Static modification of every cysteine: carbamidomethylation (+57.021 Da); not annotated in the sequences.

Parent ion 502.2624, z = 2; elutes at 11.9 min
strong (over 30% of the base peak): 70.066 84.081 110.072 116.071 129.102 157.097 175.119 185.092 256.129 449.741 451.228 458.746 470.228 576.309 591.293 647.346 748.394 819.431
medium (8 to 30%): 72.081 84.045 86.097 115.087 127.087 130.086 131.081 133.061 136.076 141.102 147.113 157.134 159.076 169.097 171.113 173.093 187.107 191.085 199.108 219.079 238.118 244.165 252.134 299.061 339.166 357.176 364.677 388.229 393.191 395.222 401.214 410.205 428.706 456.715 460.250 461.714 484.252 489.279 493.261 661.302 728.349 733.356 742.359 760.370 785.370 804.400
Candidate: SPATASTAAAR
Assignment confidence: very strong, 99%
Mods: none | Chemical formula: C40H70N14O16 | Calculated mass: 1002.5094 Da | Precursor mass error: +0.8 ppm | Cleavages seen: 8 of 10 | Source protein: CarD family transcriptional regulator (F7D13_16135, A0ABX6EKW8) | Location: 32-42 | Observed mass: 1002.510 Da | Order taken from the database: none
Annotated peaks:
| m/z | ion |
|---|---|
| 70.066 | P immonium |
| 748.394 | y8 |
| 185.092 | b2 |
| 647.346 | y7 |
| 157.097 | a2 |
| 576.309 | y6 |
| 819.431 | y9 |
| 256.129 | b3 |
| 458.746 | y10²⁺ |
| 175.119 | y1 |
| 449.741 | y10-H2O²⁺ |
| 131.081 | internal AS-CO |
| 169.097 | internal PA |
| 238.118 | b3-H2O |
| 141.102 | internal PA-CO |
| 339.166 | b4-H2O |
| 489.279 | y5 |
| 357.176 | b4 |
| 159.076 | internal AS |
| 493.261 | p-H2O²⁺ |
| 410.205 | b5-H2O |
| 388.229 | y4 |
| 173.093 | internal AT |
| 401.214 | y9-H2O²⁺ |

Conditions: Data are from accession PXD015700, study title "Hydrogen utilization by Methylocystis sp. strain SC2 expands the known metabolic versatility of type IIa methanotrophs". This sample is of Methylocystis hydrogenophila origin. The study tests whether the type IIa methanotroph Methylocystis sp. strain SC2 can use hydrogen together with methane to raise biomass and protein yield. Cultures were grown at different CH4/O2 ratios with or without added H2, and their proteomes were compared by label-free proteomics. Experimental condition: strain: SC2; material: cells. Digestion: trypsin. Mass spectrometer: Q Exactive.